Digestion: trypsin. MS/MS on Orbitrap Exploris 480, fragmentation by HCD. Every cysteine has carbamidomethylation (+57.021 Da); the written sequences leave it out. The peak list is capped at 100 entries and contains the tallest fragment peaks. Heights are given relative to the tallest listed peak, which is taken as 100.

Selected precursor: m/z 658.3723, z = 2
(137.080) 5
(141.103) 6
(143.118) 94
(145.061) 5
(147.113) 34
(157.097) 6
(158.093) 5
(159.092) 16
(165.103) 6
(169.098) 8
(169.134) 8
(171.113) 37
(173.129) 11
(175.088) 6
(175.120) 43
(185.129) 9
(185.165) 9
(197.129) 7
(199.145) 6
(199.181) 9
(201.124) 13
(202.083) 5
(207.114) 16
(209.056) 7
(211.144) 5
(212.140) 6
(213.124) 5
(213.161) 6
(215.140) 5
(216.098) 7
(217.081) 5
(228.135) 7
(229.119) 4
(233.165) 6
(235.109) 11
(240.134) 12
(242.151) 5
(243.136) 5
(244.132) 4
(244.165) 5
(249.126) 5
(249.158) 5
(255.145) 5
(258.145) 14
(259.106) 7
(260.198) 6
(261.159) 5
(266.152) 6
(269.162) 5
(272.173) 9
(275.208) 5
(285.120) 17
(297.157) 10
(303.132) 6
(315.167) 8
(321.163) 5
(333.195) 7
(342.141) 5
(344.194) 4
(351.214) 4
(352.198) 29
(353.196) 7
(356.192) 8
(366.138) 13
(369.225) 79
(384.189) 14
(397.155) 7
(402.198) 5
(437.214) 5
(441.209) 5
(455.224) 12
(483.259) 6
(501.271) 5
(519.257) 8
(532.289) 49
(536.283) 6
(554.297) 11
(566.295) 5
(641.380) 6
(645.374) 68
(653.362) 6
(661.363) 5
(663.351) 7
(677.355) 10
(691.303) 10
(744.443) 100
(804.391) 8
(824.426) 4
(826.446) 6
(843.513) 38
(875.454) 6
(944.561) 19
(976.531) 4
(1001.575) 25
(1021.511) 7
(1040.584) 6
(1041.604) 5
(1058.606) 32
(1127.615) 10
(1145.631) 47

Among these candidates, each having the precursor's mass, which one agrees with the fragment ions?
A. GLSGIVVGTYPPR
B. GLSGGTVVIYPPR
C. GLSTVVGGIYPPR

B. Matched b and y ions: 10 for A, 14 for B and 9 for C.

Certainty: very strong, 99%
Marked peaks: 175.12 is y(1) | 272.17 is y(2) | 369.23 is y(3) | 532.29 is y(4) | 645.37 is y(5) | 744.44 is y(6) | 843.51 is y(7) | 944.56 is y(8) | 1001.58 is y(9) | 1058.61 is y(10) | 1145.63 is y(11) | 171.11 is b(2) | 258.15 is b(3) | 315.17 is b(4) | 158.09 is y(1)-NH3 | 255.15 is y(2)-NH3 | 351.21 is y(3)-H2O | 352.20 is y(3)-NH3 | 1040.58 is y(10)-H2O | 1127.62 is y(11)-H2O | 240.13 is b(3)-H2O | 297.16 is b(4)-H2O | 455.22 is b(6)-H2O | 554.30 is b(7)-H2O | 653.36 is b(8)-H2O | 143.12 is a(2) | 145.06 is internal SG | 173.13 is internal LS-CO | 185.17 is internal VI-CO | 199.15 is internal VV | 201.12 is internal LS | 202.08 is internal SGG | 213.16 is internal VI | 216.10 is internal GGT | 303.13 is internal SGGT